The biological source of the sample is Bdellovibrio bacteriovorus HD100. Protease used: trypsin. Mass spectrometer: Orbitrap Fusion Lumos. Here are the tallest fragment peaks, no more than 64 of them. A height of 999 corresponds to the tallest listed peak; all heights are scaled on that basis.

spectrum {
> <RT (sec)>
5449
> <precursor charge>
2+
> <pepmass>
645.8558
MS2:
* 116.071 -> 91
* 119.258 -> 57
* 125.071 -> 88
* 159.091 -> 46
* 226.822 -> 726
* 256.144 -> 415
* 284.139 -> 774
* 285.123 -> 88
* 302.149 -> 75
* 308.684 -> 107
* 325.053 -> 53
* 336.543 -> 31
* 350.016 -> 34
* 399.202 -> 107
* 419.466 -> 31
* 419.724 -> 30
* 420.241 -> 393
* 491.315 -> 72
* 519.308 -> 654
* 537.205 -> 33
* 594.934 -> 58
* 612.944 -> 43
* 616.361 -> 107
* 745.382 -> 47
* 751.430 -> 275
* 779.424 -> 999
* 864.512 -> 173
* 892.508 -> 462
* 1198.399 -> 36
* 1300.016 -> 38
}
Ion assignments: 116.071 [y1 +P] | 302.149 [y2 +W] | 399.202 [y3 +P] | 420.241 [b1 +(tmtpro)-D] | 519.308 [b2 +V] | 616.361 [b3 +P] | 779.424 [b4 +Y] | 892.508 [b5 +I] | 284.139 [y2-H2O] | 491.315 [a2] | 751.430 [a4] | 864.512 [a5] | 159.091 [imm W]
Best candidate: (tmtpro)-DVPYIPWP (very strong, 99%)
Modified residues: a TMTpro tag on the N-terminus | Calculated monoisotopic mass: 1289.6981 Da | Mass error: -0.8 ppm | Share of listed intensity explained: 69% | Backbone bonds with an ion: 7 of 7 | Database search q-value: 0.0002 | Protein: Uncharacterized protein (Bd3094, Q6MIQ7) | Species: Bdellovibrio bacteriovorus | Observed mass: 1289.697 Da | Order not fixed by the main ion series: none